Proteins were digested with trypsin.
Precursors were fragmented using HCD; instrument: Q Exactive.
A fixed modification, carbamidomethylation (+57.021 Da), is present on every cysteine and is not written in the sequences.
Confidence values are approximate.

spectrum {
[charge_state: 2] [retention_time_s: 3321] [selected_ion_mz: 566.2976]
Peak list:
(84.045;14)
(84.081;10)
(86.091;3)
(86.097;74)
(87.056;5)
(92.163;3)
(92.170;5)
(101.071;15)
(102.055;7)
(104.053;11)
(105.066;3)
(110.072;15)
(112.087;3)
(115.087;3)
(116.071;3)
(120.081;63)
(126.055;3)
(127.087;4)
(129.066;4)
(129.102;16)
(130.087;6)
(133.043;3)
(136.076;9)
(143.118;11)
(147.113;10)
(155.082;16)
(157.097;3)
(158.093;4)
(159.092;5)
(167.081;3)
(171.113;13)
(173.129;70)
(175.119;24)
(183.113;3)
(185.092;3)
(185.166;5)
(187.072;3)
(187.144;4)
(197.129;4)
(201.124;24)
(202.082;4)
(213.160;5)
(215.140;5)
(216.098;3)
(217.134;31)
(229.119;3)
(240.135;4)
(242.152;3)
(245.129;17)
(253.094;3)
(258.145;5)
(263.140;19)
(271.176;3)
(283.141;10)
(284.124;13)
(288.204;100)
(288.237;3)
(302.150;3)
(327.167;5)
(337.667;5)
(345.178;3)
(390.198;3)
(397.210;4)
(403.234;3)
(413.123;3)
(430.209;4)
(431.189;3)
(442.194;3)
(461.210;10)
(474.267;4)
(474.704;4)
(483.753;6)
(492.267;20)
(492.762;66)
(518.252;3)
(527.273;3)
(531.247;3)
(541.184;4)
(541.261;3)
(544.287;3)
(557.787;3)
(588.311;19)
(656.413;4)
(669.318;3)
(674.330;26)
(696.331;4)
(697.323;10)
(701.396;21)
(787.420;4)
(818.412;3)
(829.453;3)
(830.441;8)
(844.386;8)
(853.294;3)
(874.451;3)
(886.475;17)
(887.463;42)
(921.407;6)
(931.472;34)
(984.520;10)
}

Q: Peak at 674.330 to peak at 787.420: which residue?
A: Here the gap is 113.090, a match for leucine or isoleucine (L/I) with its residue mass of 113.084.

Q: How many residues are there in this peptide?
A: 10 residues long.

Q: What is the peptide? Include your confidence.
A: {"SIGSLPCLER": "95%", "SIGSLPCELR": "5%"}

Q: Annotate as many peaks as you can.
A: 175.119 (y1); 674.330 (y5); 337.667 (y5++); 787.420 (y6); 874.451 (y7); 931.472 (y8); 201.124 (b2); 258.145 (b3); 345.178 (b4); 158.093 (y1-NH3); 183.113 (b2-H2O); 240.135 (b3-H2O); 327.167 (b4-H2O); 173.129 (a2); 557.787 (precursor-NH3++); 84.045 (imm E-H2O); 86.097 (imm L/I); 102.055 (imm E); 112.087 (imm R-NH3); 133.043 (imm C(cam))

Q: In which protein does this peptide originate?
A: Nischarin (Nisch, Q80TM9), residues 399 to 408.

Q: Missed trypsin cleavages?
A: No missed cleavages.

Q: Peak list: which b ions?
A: b2, b3 and b4.

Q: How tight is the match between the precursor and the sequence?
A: The calculated value is m/z 566.2950, and the resulting error is +4.6 ppm.